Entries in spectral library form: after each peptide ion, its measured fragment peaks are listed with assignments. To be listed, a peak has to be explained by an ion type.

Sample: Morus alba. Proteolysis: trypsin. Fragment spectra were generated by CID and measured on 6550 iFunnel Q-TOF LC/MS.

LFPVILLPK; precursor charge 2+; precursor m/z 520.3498
70.07 6 Imm-P
86.09 12 Imm-L/I
120.08 11 Imm-F
147.11 1 y1
197.13 9 PV internal
233.16 38 a2
244.17 9 y2
261.16 26 b2
310.21 3 PVI internal
357.25 3 y3
390.27 100 y7²⁺
463.81 9 y8²⁺
470.34 1 y4
536.38 5 PVILL internal
583.42 6 y5
682.48 1 y6
683.44 1 b6
779.54 39 y7
926.61 2 y8
Confidence in the match: confident, 99%